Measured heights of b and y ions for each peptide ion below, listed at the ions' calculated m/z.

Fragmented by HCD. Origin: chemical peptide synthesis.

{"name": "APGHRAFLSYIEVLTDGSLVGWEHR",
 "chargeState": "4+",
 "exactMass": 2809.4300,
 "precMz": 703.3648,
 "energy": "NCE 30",
 "masses": [169.097, 175.119, 226.119, 312.178, 342.664, 369.196, 392.198, 425.738, 441.220, 469.254, 520.767, 550.785, 578.281, 590.316, 607.327, 627.300, 628.805, 671.849, 684.321, 685.347, 721.383, 734.881, 777.925, 783.390, 799.402, 828.449, 850.468, 855.944, 881.454, 885.962, 896.474, 914.473, 937.500, 957.989, 980.992, 983.506, 1040.527, 1100.564, 1155.554, 1256.602],
 "heights": [10, 19, 5, 15, 14, 5, 10, 17, 14, 21, 6, 34, 11, 6, 23, 17, 37, 81, 100, 66, 39, 17, 16, 48, 26, 14, 10, 11, 11, 9, 8, 10, 8, 12, 7, 8, 17, 18, 11, 11],
 "annotation": ["b2", "y1", "b3", "y2", "y5²⁺", "b7²⁺", "y6²⁺", "b8²⁺", "y3", "b9²⁺", "y9²⁺", "b10²⁺", "y10²⁺", "b6", "b11²⁺", "y4", "y11²⁺", "b12²⁺", "y5", "y12²⁺", "b13²⁺", "y13²⁺", "b14²⁺", "y6", "y14²⁺", "b15²⁺", "b8", "y15²⁺", "y23³⁺", "b16²⁺", "y7", "b17²⁺", "b9", "b18²⁺", "y17²⁺", "y8", "y9", "b10", "y10", "y11"]}

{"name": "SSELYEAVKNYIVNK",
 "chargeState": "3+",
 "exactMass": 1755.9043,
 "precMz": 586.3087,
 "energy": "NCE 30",
 "masses": [131.081, 147.113, 175.071, 261.156, 304.114, 360.224, 417.198, 439.758, 473.308, 489.293, 524.811, 589.332, 636.372, 670.864, 727.406, 750.414, 791.927, 835.443, 878.509, 977.578],
 "heights": [4, 52, 68, 66, 25, 33, 11, 10, 9, 6, 20, 39, 9, 87, 100, 23, 89, 41, 17, 9],
 "annotation": ["y2²⁺", "y1", "b2", "y2", "b3", "y3", "b4", "y7²⁺", "y4", "y8²⁺", "y9²⁺", "y10²⁺", "y5", "y11²⁺", "y12²⁺", "y6", "y13²⁺", "y14²⁺", "y7", "y8"]}

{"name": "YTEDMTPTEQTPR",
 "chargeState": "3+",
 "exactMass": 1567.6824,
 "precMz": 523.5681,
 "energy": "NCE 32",
 "masses": [175.119, 265.118, 272.172, 373.219, 414.714, 501.278, 509.188, 630.321, 731.368, 828.421],
 "heights": [17, 43, 46, 37, 11, 83, 13, 69, 100, 11],
 "annotation": ["y1", "b2", "y2", "y3", "y7²⁺", "y4", "b4", "y5", "y6", "y7"]}

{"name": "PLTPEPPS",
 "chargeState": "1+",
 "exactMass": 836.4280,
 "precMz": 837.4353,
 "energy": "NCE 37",
 "masses": [106.050, 203.103, 211.144, 300.155, 312.192, 409.245, 429.198, 526.251, 538.287, 627.298, 635.340],
 "heights": [1, 33, 14, 100, 12, 2, 1, 1, 1, 1, 1],
 "annotation": ["y1", "y2", "b2", "y3", "b3", "b4", "y4", "y5", "b5", "y6", "b6"]}

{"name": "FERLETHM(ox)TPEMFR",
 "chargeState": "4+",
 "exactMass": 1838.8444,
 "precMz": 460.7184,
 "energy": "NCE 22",
 "masses": [175.119, 227.118, 277.118, 322.187, 338.177, 340.165, 354.168, 387.850, 453.228, 463.215, 521.918, 530.748, 564.933, 581.271, 582.270, 583.260, 629.798, 675.346, 679.323, 694.319, 759.839, 776.394, 780.371],
 "heights": [5, 4, 2, 51, 2, 22, 10, 26, 100, 19, 8, 14, 19, 88, 36, 5, 5, 4, 22, 58, 5, 2, 2],
 "annotation": ["y1", "y3²⁺", "b2", "y2", "b5²⁺", "y5²⁺", "b8³⁺", "b9³⁺", "y3", "b11³⁺", "y12³⁺", "b8²⁺", "y13³⁺", "b9²⁺", "y4", "y9²⁺", "b10²⁺", "b5", "y5", "b11²⁺", "b12²⁺", "b6", "y6"]}

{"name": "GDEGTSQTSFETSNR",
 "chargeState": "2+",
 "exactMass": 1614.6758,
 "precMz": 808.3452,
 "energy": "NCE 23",
 "masses": [175.119, 289.162, 376.194, 460.167, 477.242, 606.284, 657.800, 675.258, 722.321, 753.353, 776.306, 840.385, 941.432, 1010.406, 1069.491, 1156.523],
 "heights": [9, 11, 21, 14, 66, 55, 21, 44, 59, 54, 46, 77, 100, 12, 43, 72],
 "annotation": ["y1", "y2", "y3", "b5", "y4", "y5", "y12²⁺", "b7", "y13²⁺", "y6", "b8", "y7", "y8", "b10", "y9", "y10"]}

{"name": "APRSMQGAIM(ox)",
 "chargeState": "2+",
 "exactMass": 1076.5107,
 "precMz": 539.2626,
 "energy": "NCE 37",
 "masses": [166.053, 169.097, 279.137, 325.198, 336.168, 350.174, 364.679, 400.198, 407.196, 412.230, 455.218, 543.271, 671.329, 728.351, 799.388, 909.428, 912.472],
 "heights": [100, 1, 26, 4, 1, 1, 4, 2, 1, 2, 1, 5, 10, 27, 65, 1, 15],
 "annotation": ["y1", "b2", "y2", "b3", "b6²⁺", "y3", "b7²⁺", "b8²⁺", "y4", "b4", "y8²⁺", "b5", "b6", "b7", "b8", "y8", "b9"]}

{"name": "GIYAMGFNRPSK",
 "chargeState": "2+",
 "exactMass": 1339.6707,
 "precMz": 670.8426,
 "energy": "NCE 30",
 "masses": [147.113, 171.113, 331.198, 334.176, 403.219, 405.213, 468.740, 487.299, 504.258, 536.254, 585.790, 593.275, 601.342, 642.332, 748.410, 805.432, 936.472, 1007.509, 1010.488, 1170.572, 1194.572],
 "heights": [4, 11, 10, 54, 4, 32, 19, 4, 21, 3, 65, 1, 13, 3, 17, 100, 74, 55, 7, 24, 1],
 "annotation": ["y1", "b2", "y3", "b3", "y7²⁺", "b4", "y8²⁺", "y4", "y9²⁺", "b5", "y10²⁺", "b6", "y5", "y11²⁺", "y6", "y7", "y8", "y9", "b9", "y10", "b11"]}

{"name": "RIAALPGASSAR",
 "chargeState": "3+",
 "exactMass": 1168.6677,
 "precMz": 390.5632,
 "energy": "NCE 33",
 "masses": [175.119, 210.614, 246.132, 246.156, 270.192, 311.705, 323.169, 333.188, 341.230, 412.267, 420.220, 450.749, 491.257, 525.351, 548.279, 645.331, 679.425, 750.462, 900.490],
 "heights": [14, 1, 1, 3, 2, 1, 36, 8, 8, 83, 24, 1, 23, 62, 100, 38, 9, 1, 1],
 "annotation": ["y1", "y4²⁺", "y5²⁺", "y2", "b2", "b6²⁺", "y7²⁺", "y3", "b3", "b4", "y4", "y10²⁺", "y5", "b5", "y6", "y7", "b7", "b8", "y10"]}

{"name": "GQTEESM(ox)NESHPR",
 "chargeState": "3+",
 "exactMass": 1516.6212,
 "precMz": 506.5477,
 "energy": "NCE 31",
 "masses": [175.119, 186.087, 272.172, 409.231, 487.211, 496.263, 551.733, 616.254, 625.305, 666.778, 739.348, 973.416, 1102.458],
 "heights": [18, 60, 100, 20, 43, 50, 26, 27, 25, 67, 44, 14, 17],
 "annotation": ["y1", "b2", "y2", "y3", "y8²⁺", "y4", "y9²⁺", "y10²⁺", "y5", "y11²⁺", "y6", "y8", "y9"]}

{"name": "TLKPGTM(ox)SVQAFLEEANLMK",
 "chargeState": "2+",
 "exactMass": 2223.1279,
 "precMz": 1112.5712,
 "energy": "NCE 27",
 "masses": [147.113, 215.139, 343.234, 391.237, 576.317, 705.360, 931.492, 941.458, 947.487, 973.998, 1005.505, 1059.550, 1094.555, 1165.592, 1277.656, 1293.651, 1392.719, 1479.751, 1881.908],
 "heights": [4, 5, 6, 4, 5, 6, 5, 100, 5, 13, 38, 5, 5, 7, 6, 10, 4, 6, 24],
 "annotation": ["y1", "b2", "b3", "y3", "y5", "y6", "b9", "y17²⁺", "y8", "b18²⁺", "y18²⁺", "b10", "y9", "y10", "b12", "y11", "y12", "y13", "y17"]}